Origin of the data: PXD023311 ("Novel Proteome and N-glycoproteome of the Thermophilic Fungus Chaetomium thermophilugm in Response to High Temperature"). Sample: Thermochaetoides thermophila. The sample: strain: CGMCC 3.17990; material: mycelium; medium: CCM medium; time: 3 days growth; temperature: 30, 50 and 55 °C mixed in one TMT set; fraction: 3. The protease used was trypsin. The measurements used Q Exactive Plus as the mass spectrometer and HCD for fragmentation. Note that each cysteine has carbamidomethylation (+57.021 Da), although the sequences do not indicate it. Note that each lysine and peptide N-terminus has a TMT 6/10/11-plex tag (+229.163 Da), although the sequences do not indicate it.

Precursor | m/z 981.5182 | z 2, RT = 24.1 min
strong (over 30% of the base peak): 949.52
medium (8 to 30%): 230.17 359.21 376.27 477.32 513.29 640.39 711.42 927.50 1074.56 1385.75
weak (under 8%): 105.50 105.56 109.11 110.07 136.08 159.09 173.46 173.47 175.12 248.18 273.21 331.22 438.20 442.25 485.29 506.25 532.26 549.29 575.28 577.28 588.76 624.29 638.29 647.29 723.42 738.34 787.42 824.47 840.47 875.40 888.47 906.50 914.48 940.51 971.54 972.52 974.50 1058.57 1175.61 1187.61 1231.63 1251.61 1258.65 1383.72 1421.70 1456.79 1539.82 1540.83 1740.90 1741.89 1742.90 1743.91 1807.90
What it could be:
#1 EM(ox)APLTFSEAYTK [confident, 99%]
Mods: oxidation on M2
Intensity explained: 77%
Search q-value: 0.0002
Organism: Chaetomium thermophilum
Assigned peaks: 136.08 -> Y immonium, 230.17 -> tag ion, 331.22 -> a_1+, 359.21 -> b_1+, 376.27 -> y_1+, 442.25 -> b_2-CH4SO+, 477.32 -> y_2+, 506.25 -> b_2+, 513.29 -> b_3-CH4SO+, 549.29 -> a_3+, 577.28 -> b_3+, 640.39 -> y_3+, 711.42 -> y_4+, 723.42 -> b_5-CH4SO+, 787.42 -> b_5+, 824.47 -> b_6-CH4SO+, 840.47 -> y_5+, 888.47 -> b_6+, 927.50 -> y_6+, 949.52 -> prec-CH4SO++, 971.54 -> b_7-CH4SO+, 972.52 -> prec-H2O++, 1058.57 -> b_8-CH4SO+, 1074.56 -> y_7+, 1175.61 -> y_8+, 1187.61 -> b_9-CH4SO+, 1251.61 -> b_9+, 1258.65 -> b_10-CH4SO+, 1385.75 -> y_10+, 1421.70 -> b_11-CH4SO+, 1456.79 -> y_11+, 1539.82 -> y_12-CH4SO+, 1540.83 -> y_12-CH4SO+ 13C